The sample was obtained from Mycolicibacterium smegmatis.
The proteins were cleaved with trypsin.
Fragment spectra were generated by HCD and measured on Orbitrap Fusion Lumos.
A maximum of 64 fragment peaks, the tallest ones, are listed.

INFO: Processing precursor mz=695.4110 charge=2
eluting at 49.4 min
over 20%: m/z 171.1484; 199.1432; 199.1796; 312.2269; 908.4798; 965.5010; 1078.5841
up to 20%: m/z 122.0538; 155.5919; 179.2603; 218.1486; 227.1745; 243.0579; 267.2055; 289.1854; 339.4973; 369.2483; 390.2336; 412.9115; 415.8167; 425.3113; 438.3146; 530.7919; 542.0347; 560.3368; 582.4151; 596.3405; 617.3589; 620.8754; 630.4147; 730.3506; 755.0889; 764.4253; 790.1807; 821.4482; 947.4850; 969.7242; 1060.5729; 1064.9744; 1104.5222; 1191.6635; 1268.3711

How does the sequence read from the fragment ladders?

The precursor at m/z 695.4110 with charge 2+ has a neutral mass of 1388.807 Da.

The y series goes from the C-terminus, and its starting value is water plus a proton (19.018):
y2 218.1486: +199.1308 = possibly A + K (order not shown)
y3 289.1854: +71.0368 = A
y4 390.2336: +101.0482 = T
y6 560.3368: +170.1032 = possibly A + V, or G + L/I (order not shown)
y7 617.3589: +57.0221 = G
y8 764.4253: +147.0664 = F
y9 821.4482: +57.0229 = G
y10 908.4798: +87.0316 = S
y11 965.5010: +57.0212 = G
y12 1078.5841: +113.0831 = L/I
y13 1191.6635: +113.0794 = L/I
The last y ion falls 198.15 short of MH+, which corresponds to a gap consistent with V + V

The b-ion series, read from the N-terminus, with a start of 1.007 (one proton):
b2 199.1432: +198.1359 = a gap consistent with V + V
b3 312.2269: +113.0837 = L/I
b4 425.3113: +113.0844 = L/I

From these steps alone: [gap 198.1359]LLGSGFG[gap 170.1032]TA[gap 199.1308]. Any L could be I.

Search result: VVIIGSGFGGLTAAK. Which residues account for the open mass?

- VV: calculated 198.137, observed 198.1359
- GL: calculated 170.106, observed 170.1032
- AK: calculated 199.132, observed 199.1308
Total: 1388.803 Da calculated, 1388.807 Da from the precursor.

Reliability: secure
Assigned peaks: 171.1484 is a2, 199.1432 is b2, 199.1796 is int II-CO, 218.1486 is y2, 227.1745 is int II, 289.1854 is y3, 312.2269 is b3, 390.2336 is y4, 425.3113 is b4, 530.7919 is y12-H2O^2+, 560.3368 is y6, 596.3405 is y13^2+, 617.3589 is y7, 764.4253 is y8, 821.4482 is y9, 908.4798 is y10, 947.4850 is y11-H2O, 965.5010 is y11, 1060.5729 is y12-H2O, 1078.5841 is y12, 1191.6635 is y13